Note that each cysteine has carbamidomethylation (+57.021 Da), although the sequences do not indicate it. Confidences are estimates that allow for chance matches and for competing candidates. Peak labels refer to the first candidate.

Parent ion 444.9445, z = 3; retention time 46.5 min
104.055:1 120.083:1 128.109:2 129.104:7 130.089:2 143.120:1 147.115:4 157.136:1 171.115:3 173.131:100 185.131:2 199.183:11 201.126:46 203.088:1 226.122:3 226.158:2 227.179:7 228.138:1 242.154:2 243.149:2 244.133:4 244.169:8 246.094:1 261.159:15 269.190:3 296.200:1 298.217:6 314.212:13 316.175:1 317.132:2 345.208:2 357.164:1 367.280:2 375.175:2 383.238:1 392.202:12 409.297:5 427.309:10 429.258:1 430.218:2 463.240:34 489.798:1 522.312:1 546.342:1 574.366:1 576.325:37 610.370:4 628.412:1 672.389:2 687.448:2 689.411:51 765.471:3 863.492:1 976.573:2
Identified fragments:
y1 +K 147.115
y2 +P 244.169
y6 628.412
y7 +H 765.471
y7^2 383.238
y9^2 +NV 489.798
y10^2 +I 546.342
y12^2 +GA 610.370
b2 +LG 171.115
b3 +A 242.154
b9 863.492
b10 +L 976.573
y1-H2O 129.104
y1-NH3 130.089
y2-H2O 226.158
a2 143.120
Best hit: LGAINVHASLLPK
P(correct): 90%
Next best: none in contention
PTMs: none | Theoretical neutral mass: 1331.7925 Da | Mass error: +14.3 ppm | Explained intensity: 10% | Bonds covered: 10 of 12 | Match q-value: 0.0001 | Neutral mass: 1331.812 Da | Order taken from the database: N5-V6, A8-S9
Another precursor seems to contribute: SLLLAMNK (2+, m/z 445.27): b2 201.126, y2 261.159, b3 314.212, y3 392.202, y4 463.240, y5 576.325, y6 689.411

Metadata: Recorded for this sample: material: bacterial cells; medium: meat simulation medium; time: exponential growth phase. Digestion protease: trypsin. Mass spectrometer Q Exactive HF-X, fragmentation HCD.